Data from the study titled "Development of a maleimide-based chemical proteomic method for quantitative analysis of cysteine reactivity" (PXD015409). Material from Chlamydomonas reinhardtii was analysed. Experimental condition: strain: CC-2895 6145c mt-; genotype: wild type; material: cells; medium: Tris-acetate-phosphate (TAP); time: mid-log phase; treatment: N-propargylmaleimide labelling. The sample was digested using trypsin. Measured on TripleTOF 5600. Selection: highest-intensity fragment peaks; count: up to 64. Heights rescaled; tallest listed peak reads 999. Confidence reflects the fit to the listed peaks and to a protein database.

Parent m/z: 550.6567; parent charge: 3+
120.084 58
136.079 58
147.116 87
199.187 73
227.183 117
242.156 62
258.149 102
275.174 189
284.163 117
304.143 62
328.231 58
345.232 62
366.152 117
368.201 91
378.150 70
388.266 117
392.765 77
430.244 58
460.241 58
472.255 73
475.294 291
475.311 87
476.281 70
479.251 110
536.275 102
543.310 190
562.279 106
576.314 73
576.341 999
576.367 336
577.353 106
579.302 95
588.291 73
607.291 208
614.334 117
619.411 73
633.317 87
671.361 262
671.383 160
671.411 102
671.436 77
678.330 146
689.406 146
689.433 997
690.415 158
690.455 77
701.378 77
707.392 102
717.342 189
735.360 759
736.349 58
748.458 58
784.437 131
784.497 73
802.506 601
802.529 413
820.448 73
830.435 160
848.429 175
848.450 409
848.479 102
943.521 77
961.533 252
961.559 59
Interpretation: FAM[+15.9949]LGAAGIILTSIGAK
P(correct): 0.99
Mods: oxidation on M3
Formula: C75H128N18O21S
Calculated mass: 1648.9222 Da
Precursor mass error: +15.8 ppm
Intensity explained: 53%
Bonds covered: 11 of 16
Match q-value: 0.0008
Residues the ladder does not order: F1-M3, L4-A6, G15-A16
Fragment matches:
120.084 58 imm. F
136.079 58 n/a
147.116 87 y1+
199.187 73 n/a
227.183 117 n/a
242.156 62 n/a
258.149 102 y3-NH3+
275.174 189 y3+
284.163 117 n/a
304.143 62 n/a
328.231 58 n/a
345.232 62 n/a
366.152 117 b3+
368.201 91 n/a
378.150 70 n/a
388.266 117 y4+
392.765 77 n/a
430.244 58 n/a
460.241 58 n/a
472.255 73 n/a
475.294 291 y5+
475.311 87 n/a
476.281 70 n/a
479.251 110 n/a
536.275 102 n/a
543.310 190 n/a
562.279 106 n/a
576.314 73 n/a
576.341 999 y6+
576.367 336 n/a
577.353 106 y13-H2O++
579.302 95 a6+
588.291 73 n/a
607.291 208 b6+
614.334 117 b7-CH4SO+
619.411 73 n/a
633.317 87 n/a
671.361 262 b8-CH4SO+
671.383 160 n/a
671.411 102 y7-H2O+
671.436 77 n/a
678.330 146 b7+
689.406 146 y7+
689.433 997 n/a
690.415 158 n/a
690.455 77 n/a
701.378 77 n/a
707.392 102 n/a
717.342 189 b8-H2O+
735.360 759 b8+
736.349 58 n/a
748.458 58 n/a
784.437 131 b9-CH4SO+
784.497 73 y8-H2O+
802.506 601 y8+
802.529 413 n/a
820.448 73 a9+
830.435 160 b9-H2O+
848.429 175 b9+
848.450 409 n/a
848.479 102 n/a
943.521 77 b10-H2O+
961.533 252 b10+
961.559 59 n/a